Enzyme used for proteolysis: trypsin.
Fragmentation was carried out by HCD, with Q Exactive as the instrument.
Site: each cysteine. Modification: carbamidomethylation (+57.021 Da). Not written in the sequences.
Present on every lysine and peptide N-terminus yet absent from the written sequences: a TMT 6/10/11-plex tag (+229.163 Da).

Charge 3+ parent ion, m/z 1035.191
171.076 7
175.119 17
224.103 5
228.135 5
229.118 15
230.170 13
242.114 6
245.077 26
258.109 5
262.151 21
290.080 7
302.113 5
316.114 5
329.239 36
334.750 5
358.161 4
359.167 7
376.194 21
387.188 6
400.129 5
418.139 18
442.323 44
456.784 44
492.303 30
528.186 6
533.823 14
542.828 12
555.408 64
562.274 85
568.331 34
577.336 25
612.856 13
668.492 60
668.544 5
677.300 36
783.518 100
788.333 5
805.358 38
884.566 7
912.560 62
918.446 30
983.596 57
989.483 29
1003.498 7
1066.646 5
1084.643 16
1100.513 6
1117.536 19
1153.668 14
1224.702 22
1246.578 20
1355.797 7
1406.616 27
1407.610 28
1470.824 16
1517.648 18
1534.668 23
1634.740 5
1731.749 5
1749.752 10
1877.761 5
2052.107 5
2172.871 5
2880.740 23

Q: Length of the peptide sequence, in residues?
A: 25 amino acid residues.

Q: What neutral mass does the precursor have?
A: 3102.551 Da, which is the difference m/z − 1.00728 multiplied by 3.

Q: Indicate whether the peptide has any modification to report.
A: No.

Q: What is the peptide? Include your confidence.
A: {"VLILDEATSALDVQCEQALQDWNSR": 0.99}

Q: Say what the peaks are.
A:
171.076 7 unknown
175.119 17 y1
224.103 5 unknown
228.135 5 int(VQ)
229.118 15 int(LD)
230.170 13 intact tag
242.114 6 unknown
245.077 26 int(DE)
258.109 5 int(EQ)
262.151 21 y2
290.080 7 int(CE)
302.113 5 int(DW)
316.114 5 int(DEA)
329.239 36 b1
334.750 5 unknown
358.161 4 int(LDE)
359.167 7 y3-NH3
376.194 21 y3
387.188 6 int(SALD)
400.129 5 int(QCE-H2O)
418.139 18 int(QCE)
442.323 44 b2
456.784 44 unknown
492.303 30 unknown
528.186 6 unknown
533.823 14 unknown
542.828 12 unknown
555.408 64 b3
562.274 85 y4
568.331 34 unknown
577.336 25 unknown
612.856 13 unknown
668.492 60 b4
668.544 5 unknown
677.300 36 y5
783.518 100 b5
788.333 5 y6-NH3
805.358 38 y6
884.566 7 a6
912.560 62 b6
918.446 30 y7
983.596 57 b7
989.483 29 y8
1003.498 7 unknown
1066.646 5 unknown
1084.643 16 b8
1100.513 6 y9-NH3
1117.536 19 y9
1153.668 14 b9-H2O
1224.702 22 b10-H2O
1246.578 20 y10
1355.797 7 b11
1406.616 27 y11
1407.610 28 y11 iso1
1470.824 16 b12
1517.648 18 y12-NH3
1534.668 23 y12
1634.740 5 unknown
1731.749 5 y14-NH3
1749.752 10 unknown
1877.761 5 unknown
2052.107 5 unknown
2172.871 5 unknown
2880.740 23 unknown

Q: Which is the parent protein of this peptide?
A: Antigen peptide transporter 2 (TAP2, Q03519), residues 627 to 651.

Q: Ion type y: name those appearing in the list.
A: y1, y2, y3, y4, y5, y6, y7, y8, y9, y10, y11 and y12.

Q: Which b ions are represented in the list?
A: b1, b2, b3, b4, b5, b6, b7, b8, b11 and b12.